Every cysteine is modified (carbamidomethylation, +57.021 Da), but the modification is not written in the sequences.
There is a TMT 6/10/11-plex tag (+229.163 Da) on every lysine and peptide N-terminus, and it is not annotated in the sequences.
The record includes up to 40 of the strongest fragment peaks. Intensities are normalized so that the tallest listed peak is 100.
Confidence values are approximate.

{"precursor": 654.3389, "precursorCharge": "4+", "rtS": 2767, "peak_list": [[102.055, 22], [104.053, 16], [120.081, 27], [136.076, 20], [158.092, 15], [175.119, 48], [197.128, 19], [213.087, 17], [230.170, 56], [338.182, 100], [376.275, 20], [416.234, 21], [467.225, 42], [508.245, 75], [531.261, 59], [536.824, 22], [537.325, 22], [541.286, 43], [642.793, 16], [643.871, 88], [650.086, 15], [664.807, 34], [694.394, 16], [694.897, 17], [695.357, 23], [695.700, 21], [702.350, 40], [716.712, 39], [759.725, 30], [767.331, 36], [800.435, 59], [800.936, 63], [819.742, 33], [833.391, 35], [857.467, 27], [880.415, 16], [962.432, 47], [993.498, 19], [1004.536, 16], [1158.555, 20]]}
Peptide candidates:
  ADDLAKVDTPDILNADEYR and a sodium ion in place of a proton (+21.982 Da), position not fixed by the fragments (90%)
Protein: Farnesoic acid O-methyltransferase (FAMeT, D0ENM5); Location: 71-89; Observed mass: 2613.326 Da
What each peak is: y(2)+ at 338.182, b(8)++ at 643.871, b(3)+ at 531.261, whole tag at 230.170, y(1)+ at 175.119, y(3)+ at 467.225, y(6)+ at 767.331, y(11)++ at 664.807, imm(E) at 102.055, b(6)++ 13C at 537.325, b(6)++ at 536.824, b(2)+ at 416.234, imm(Y) at 136.076, y(8)+ at 993.498, b(9)++ 13C at 694.897, b(9)++ at 694.394, y(7)+ at 880.415, precursor-NH3++++ at 650.086, y(1)-NH3+ at 158.092

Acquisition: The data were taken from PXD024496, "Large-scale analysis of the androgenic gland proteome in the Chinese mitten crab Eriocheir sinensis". The sample material stems from Eriocheir sinensis. Proteome profiling of the androgenic gland of the Chinese mitten crab, part of a genome project that combined multiple omics to study sexual development. Androgenic gland samples from three crabs were analysed with no experimental groups. Sample conditions: material: androgenic gland. The enzyme used for digestion was trypsin. Instrument: Q Exactive HF, HCD.